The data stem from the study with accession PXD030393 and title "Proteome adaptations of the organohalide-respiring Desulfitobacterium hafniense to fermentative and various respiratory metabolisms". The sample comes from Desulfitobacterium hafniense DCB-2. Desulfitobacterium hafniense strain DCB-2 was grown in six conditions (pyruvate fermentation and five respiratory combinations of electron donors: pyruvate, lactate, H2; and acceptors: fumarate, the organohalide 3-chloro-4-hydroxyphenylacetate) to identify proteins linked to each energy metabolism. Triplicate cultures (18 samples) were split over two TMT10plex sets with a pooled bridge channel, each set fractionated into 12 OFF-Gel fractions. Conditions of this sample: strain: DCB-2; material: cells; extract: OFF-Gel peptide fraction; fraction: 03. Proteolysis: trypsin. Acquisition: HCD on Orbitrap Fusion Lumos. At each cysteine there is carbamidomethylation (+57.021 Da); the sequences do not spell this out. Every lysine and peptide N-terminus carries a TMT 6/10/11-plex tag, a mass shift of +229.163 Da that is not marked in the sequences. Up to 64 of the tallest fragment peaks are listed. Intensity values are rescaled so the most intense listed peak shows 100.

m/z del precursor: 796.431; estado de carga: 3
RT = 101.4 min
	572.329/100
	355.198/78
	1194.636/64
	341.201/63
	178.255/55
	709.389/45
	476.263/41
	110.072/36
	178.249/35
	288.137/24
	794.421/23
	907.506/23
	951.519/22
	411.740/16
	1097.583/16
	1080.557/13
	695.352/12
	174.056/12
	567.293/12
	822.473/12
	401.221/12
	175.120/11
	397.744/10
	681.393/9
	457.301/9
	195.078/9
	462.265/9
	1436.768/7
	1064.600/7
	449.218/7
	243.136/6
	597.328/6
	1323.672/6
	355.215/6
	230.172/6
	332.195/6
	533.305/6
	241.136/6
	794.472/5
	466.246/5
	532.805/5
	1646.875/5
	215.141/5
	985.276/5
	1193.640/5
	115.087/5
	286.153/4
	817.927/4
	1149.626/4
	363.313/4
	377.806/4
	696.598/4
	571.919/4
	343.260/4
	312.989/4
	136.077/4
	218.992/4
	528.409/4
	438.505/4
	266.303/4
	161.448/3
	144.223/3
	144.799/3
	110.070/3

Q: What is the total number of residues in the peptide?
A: The peptide has 17 residues.

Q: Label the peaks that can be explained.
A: 175.120 y1; 466.246 y3; 567.293 y4; 695.352 y5; 794.421 y6; 907.506 y7; 1097.583 y8; 1194.636 y9; 1323.672 y10; 1436.768 y11; 343.260 b1; 457.301 b2; 572.329 b3; 709.389 b4; 355.198 b4++; 822.473 b5; 411.740 b5++; 951.519 b6; 476.263 b6++; 1064.600 b7; 532.805 b7++; 1193.640 b8; 597.328 b8++; 286.153 y2-NH3; 449.218 y3-NH3; 1080.557 y8-NH3; 681.393 a4; 215.141 int(LE-CO); 243.136 int(LE); 288.137 int(PW[+3.9949]); 401.221 int(PW[+3.9949]L); 110.072 H immonium; 136.077 Y immonium; 230.172 whole tag; 533.305 b7++ isotope

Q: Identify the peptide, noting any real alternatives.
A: INDHLELEPW[+3.9949]LVQTYQR
Estimated confidence: 0.90
Other possibilities: none

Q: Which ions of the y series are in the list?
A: y1, y3, y4, y5, y6, y7, y8, y9, y10 and y11.